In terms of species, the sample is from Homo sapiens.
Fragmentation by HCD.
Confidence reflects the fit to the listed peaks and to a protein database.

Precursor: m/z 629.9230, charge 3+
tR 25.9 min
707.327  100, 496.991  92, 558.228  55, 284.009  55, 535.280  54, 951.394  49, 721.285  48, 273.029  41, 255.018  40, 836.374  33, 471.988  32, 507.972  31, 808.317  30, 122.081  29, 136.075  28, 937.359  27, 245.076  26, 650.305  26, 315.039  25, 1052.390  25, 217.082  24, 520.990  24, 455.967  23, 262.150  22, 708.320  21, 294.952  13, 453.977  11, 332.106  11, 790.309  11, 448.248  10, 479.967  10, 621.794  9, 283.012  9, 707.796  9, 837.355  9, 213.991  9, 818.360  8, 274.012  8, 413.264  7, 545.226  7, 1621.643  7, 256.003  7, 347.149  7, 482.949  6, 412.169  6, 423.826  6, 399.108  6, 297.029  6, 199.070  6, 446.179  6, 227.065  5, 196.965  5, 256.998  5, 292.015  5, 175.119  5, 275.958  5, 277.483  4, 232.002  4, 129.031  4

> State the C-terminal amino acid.
R (arginine).

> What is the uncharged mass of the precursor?
That works out to 1886.747 Da: (m/z − 1.00728) × 3.

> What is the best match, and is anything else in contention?
GRGGDDYSEDEGDSSVSR (very strong)

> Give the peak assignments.
175.119  y1
262.150  y2
448.248  y4
535.280  y5
650.305  y6
707.327  y7
836.374  y8
951.394  y9
558.228  b6
721.285  b7
808.317  b8
937.359  b9
1052.390  b10
818.360  y8-H2O
790.309  b8-H2O
199.070  internal SE-H2O
217.082  internal SE
227.065  internal ED-H2O
245.076  internal ED
332.106  internal SED
136.075  imm(Y)

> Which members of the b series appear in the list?
b6, b7, b8, b9 and b10.

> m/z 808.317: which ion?
Ion b8 is the peak at m/z 808.317: the first 8 residues (GRGGDDYS), charge 1+.